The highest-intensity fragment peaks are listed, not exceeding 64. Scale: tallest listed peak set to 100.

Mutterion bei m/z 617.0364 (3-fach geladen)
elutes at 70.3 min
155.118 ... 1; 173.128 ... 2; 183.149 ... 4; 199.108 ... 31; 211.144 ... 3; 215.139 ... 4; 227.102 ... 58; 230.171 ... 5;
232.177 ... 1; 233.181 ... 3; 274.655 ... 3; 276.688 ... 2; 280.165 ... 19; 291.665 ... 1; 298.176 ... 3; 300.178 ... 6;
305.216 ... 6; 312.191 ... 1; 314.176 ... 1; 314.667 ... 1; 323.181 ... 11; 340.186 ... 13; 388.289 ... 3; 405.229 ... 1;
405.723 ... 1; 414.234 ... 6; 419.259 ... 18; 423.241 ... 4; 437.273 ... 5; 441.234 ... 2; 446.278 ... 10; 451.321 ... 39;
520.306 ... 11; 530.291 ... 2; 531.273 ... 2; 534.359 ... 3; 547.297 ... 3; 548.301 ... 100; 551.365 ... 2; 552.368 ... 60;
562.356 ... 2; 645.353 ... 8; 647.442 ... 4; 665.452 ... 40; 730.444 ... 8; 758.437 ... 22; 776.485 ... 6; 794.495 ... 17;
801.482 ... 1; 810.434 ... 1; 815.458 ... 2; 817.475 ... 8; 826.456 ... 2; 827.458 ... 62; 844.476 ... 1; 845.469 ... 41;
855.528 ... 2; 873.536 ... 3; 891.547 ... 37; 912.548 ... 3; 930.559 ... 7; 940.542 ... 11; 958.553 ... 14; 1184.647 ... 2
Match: (+304.21)-NEPLSLPELTK(+304.21) [secure, 99%]
Mods: a TMTpro tag on the N-terminus and a TMTpro tag on K11; Monoisotopic mass: 1848.0854 Da; Intensity explained: 90%; Backbone bonds with an ion: 10 of 10; From protein: Gem-associated protein 5 (GEMIN5, Q8TEQ6); Position in protein: 1426-1436; Organism: Homo sapiens; Measured neutral mass: 1848.087 Da
Labelled peaks:
183.149: int PL-CO
199.108: int EP-CO
211.144: int PL
215.139: int LT
227.102: int EP
276.688: y2^2
280.165: int PLS-H2O
298.176: int PLS
305.216: tag ion
340.186: int EPL
419.259: b1
437.273: y5-H2O^2
441.234: int PELT
446.278: y5^2
451.321: y1
520.306: a2
530.291: b2-H2O
531.273: b2-NH3
534.359: y2-H2O
548.301: b2
552.368: y2
645.353: b3
647.442: y3-H2O
665.452: y3
730.444: a4
758.437: b4
776.485: y4-H2O
794.495: y4
817.475: a5
827.458: b5-H2O
845.469: b5
873.536: y5-H2O
891.547: y5
930.559: a6
940.542: b6-H2O
958.553: b6
1184.647: b8

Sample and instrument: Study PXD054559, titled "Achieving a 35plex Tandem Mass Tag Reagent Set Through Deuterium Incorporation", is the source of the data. The sample derives from Homo sapiens. The sample: material: cells. Protease: trypsin. How were the ions fragmented? By HCD.